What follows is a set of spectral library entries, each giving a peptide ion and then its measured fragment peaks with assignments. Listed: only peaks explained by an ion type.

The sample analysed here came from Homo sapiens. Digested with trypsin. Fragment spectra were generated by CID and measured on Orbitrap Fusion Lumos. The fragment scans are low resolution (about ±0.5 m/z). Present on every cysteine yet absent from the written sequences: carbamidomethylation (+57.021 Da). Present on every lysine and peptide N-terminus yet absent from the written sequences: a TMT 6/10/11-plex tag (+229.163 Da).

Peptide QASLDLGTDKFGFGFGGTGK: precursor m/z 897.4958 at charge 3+
648.36 (rel. int. 132) [y5+];
744.50 (rel. int. 590) [b5+ or b10++];
781.24 (rel. int. 1000) [y11++];
795.50 (rel. int. 78) [y6+];
852.51 (rel. int. 97) [y7+];
889.01 (rel. int. 114) [y13++];
974.27 (rel. int. 681) [y15++];
999.67 (rel. int. 73) [y8+];
1056.51 (rel. int. 123) [y9+];
1130.63 (rel. int. 272) [b9+];
1131.72 (rel. int. 392) [y18++];
1167.38 (rel. int. 261) [y19++];
1203.59 (rel. int. 110) [y10+]
Reliability: confident, 99%

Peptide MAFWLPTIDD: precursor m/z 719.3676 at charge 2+
249.08 (rel. int. 10) [y2+];
362.19 (rel. int. 10) [y3+];
542.28 (rel. int. 29) [y5-H2O+];
560.27 (rel. int. 678) [y5+];
561.20 (rel. int. 38) [y5+ 13C];
579.38 (rel. int. 31) [b3+];
673.38 (rel. int. 118) [y6+];
674.50 (rel. int. 10) [y6+ 13C];
765.39 (rel. int. 145) [b4+];
859.47 (rel. int. 27) [y7+];
878.49 (rel. int. 1000) [b5+];
879.49 (rel. int. 60) [b5+ 13C];
1058.57 (rel. int. 37) [b7-H2O+];
1076.58 (rel. int. 33) [b7+];
1189.62 (rel. int. 32) [b8+]
Reliability: confident, 99%